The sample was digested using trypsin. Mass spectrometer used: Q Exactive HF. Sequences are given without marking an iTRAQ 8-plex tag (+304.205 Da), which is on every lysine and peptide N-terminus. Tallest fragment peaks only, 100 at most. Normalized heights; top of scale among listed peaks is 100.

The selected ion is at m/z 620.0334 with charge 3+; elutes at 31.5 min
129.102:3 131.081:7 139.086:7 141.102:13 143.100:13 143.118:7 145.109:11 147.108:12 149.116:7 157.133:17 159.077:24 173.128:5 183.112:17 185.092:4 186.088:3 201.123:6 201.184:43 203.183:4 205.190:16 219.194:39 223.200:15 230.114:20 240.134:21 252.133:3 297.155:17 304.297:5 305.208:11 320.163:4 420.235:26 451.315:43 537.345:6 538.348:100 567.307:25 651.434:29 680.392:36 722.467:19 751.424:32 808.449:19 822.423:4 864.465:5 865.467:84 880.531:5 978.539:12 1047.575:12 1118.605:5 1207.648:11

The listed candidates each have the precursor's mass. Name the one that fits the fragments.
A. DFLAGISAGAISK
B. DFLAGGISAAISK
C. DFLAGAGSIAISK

DFLAGGISAAISK, choice B. The b and y ion matches total 10 for A, 13 for B and 10 for C.

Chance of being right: 99%
Annotation: {"y1": 451.32, "y2": 538.35, "y3": 651.43, "y4": 722.47, "y6": 880.53, "b1": 420.24, "b2": 567.31, "b3": 680.39, "b4": 751.42, "b5": 808.45, "b6": 865.47, "b7": 978.54, "b10": 1207.65, "b8-H2O": 1047.58, "b9-H2O": 1118.61, "int(SA-CO)": 131.08, "int(SA)": 159.08, "int(IS-CO)": 173.13, "int(IS-H2O)": 183.11, "int(AGG)": 186.09, "int(IS)": 201.12, "int(SAA)": 230.11}